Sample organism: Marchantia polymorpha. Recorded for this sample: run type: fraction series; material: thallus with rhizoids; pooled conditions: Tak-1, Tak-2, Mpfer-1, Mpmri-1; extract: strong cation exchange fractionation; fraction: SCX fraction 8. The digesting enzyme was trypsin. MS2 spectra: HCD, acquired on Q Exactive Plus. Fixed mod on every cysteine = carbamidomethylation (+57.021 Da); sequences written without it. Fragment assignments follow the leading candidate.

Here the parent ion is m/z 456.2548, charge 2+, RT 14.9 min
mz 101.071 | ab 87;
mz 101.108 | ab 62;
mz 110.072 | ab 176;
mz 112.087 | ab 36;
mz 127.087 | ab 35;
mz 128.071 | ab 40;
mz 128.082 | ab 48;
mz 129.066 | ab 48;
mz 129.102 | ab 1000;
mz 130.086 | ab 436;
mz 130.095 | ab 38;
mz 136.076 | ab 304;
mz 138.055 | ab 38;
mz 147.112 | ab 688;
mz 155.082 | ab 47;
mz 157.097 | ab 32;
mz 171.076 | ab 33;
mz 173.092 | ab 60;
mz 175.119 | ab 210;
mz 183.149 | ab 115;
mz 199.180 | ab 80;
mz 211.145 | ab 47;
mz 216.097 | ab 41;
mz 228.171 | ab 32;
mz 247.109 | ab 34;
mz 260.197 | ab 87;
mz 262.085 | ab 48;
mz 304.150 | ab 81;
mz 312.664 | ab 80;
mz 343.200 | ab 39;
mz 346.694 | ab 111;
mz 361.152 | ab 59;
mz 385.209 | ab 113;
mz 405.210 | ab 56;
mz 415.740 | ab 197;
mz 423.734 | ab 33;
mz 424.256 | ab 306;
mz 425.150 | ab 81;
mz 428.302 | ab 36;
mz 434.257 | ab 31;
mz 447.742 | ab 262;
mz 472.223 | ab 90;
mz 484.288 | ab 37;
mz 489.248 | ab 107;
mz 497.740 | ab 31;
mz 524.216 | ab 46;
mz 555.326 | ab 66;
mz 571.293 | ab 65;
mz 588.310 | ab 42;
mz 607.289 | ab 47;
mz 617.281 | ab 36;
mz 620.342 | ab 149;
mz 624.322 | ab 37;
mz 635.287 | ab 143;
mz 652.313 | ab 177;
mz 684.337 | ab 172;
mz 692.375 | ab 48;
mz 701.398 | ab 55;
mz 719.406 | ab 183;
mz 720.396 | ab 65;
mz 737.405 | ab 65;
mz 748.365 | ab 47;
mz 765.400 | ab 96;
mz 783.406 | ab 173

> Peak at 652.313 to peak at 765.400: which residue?
The interval measures 113.087 and matches leucine or isoleucine (L/I), residue mass 113.084.

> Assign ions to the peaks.
y1-18 at 129.10 | y1 at 147.11 | y1-17 at 130.09 | prec-64(2+) at 424.26 | immonium Y at 136.08 | prec-17(2+) at 447.74 | y6-64 at 719.41 | b5 at 652.31 | y6 at 783.41 | y5 at 684.34 | y5-64 at 620.34 | b5-17 at 635.29 | b4 at 489.25 | b6 at 765.40 | b4-17 at 472.22 | y2 at 260.20 | int M[Oxidation]NY at 425.15 | a6 at 737.41 | a1 at 101.11 | int VM[Oxidation]N at 361.15 | b6-64 at 701.40 | b6-17 at 748.37 | b2-17 at 211.15 | int VM[Oxidation]NY at 524.22 | a5 at 624.32 | b2 at 228.17

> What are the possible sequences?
{"KVM[Oxidation]NYIK": "99%"}